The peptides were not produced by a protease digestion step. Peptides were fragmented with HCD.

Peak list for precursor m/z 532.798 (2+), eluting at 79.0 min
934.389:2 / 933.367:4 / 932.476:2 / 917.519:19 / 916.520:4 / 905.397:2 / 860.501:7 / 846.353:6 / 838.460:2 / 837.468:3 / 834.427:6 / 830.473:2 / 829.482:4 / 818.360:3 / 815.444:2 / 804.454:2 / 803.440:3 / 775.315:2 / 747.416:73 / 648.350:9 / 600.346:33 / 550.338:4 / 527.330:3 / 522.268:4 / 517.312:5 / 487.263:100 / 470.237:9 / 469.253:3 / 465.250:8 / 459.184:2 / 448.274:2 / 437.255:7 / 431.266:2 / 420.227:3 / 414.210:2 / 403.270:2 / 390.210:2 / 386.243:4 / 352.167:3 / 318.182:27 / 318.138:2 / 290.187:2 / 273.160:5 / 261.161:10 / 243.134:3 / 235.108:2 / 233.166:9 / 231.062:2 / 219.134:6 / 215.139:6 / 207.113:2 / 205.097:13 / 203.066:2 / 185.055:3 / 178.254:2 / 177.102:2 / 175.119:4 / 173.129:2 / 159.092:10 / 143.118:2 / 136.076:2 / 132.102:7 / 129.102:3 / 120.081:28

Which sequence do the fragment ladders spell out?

With m/z 532.798 and charge 2+, the precursor has a neutral mass of 1063.581 Da.

Here is the y series, read from the C-terminus and starting from water plus a proton (19.018):
y1 175.119: +156.101 = R
y3 390.210: +215.091 = possibly N + T, or Q + S
y4 487.263: +97.053 = P
y5 600.346: +113.083 = L/I
y6 747.416: +147.070 = F
y7 860.501: +113.085 = L/I
y8 917.519: +57.018 = G
Beyond the last y ion, up to the whole peptide (MH+): 147.07 = F

b fragments, read from the N-terminus, starting with one proton (1.007):
b2 205.097: +204.090 = possibly F + G
b3 318.182: +113.085 = L/I
b4 465.250: +147.068 = F

Combined: FGLFLP<215.091>R. These steps give only the mass of each gap. L = Leu or Ile.

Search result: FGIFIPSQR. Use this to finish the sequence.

215.091 = SQ (calculated 215.091)
Its calculated mass is 1063.581 Da, and the precursor gives 1063.581.

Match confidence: 0.99
Fragment matches:
- 175.12: y1
- 390.21: y3
- 487.26: y4
- 600.35: y5
- 747.42: y6
- 860.50: y7
- 917.52: y8
- 205.10: b2
- 318.18: b3
- 465.25: b4
- 469.25: y4-H2O
- 470.24: y4-NH3
- 177.10: a2
- 290.19: a3
- 437.26: a4
- 233.17: internal IF-CO
- 261.16: internal IF
- 431.27: internal GIFI
- 120.08: imm(F)